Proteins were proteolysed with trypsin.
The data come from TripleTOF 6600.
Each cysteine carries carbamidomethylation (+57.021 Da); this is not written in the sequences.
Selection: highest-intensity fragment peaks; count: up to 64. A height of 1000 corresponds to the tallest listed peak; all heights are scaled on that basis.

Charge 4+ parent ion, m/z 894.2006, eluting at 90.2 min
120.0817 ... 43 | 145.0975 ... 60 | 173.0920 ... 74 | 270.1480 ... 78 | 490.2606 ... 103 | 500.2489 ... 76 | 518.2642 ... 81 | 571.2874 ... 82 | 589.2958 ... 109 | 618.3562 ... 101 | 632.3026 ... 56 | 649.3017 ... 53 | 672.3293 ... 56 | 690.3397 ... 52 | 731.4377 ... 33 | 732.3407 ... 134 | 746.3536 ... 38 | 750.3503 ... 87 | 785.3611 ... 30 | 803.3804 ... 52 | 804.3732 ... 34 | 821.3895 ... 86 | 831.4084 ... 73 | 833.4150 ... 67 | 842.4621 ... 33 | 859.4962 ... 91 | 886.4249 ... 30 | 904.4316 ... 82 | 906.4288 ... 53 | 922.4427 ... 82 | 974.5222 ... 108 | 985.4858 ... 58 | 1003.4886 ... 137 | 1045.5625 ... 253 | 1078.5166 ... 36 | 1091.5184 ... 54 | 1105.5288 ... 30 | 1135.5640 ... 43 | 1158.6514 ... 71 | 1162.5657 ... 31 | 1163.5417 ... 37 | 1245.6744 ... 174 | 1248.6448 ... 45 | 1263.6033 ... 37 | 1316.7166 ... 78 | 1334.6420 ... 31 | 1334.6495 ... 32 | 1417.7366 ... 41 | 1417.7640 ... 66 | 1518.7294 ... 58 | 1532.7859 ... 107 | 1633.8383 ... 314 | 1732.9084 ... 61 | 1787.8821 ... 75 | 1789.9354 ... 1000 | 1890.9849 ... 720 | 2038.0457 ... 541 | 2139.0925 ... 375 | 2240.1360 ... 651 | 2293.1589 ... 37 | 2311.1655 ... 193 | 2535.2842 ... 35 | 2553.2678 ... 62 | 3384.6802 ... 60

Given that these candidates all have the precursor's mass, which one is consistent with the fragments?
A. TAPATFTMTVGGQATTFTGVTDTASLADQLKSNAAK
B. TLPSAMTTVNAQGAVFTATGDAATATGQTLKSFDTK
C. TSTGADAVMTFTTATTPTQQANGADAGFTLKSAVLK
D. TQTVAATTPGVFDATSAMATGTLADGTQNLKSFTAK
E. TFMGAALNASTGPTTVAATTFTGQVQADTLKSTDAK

Option A. The b and y ion matches total 32 for A, 3 for B, 0 for C, 0 for D and 1 for E.

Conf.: 0.99
Annotation:
- y18, 1789.94
- y19, 1890.98
- y22, 2240.14
- y20, 2038.05
- y21, 2139.09
- y16, 1633.84
- y10, 1045.56
- y23, 2311.17
- y12, 1245.67
- b10-18, 1003.49
- b6, 589.30
- y9, 974.52
- y15, 1532.79
- y5, 490.26
- y6, 618.36
- y8, 859.50
- b8, 821.39
- b9, 922.44
- b9-18, 904.43
- b6-18, 571.29
- int(PATFT), 518.26
- b3, 270.15
- y13, 1316.72
- b2, 173.09
- y11, 1158.65
- y14, 1417.76
- y26, 2553.27
- y17, 1732.91
- y3^2+, 145.10
- y34-17, 3384.68
- b16-18, 1518.73
- b7-18, 672.33
- int(PATFTM), 649.30
- b8-18, 803.38
- b7, 690.34
- y25^2+, 1248.64
- imm. F, 120.08
- b12, 1135.56
- b13, 1263.60
- y23-18, 2293.16
- b11, 1078.52
- y26-18, 2535.28
- y7, 731.44
- y8-17, 842.46
- b14, 1334.64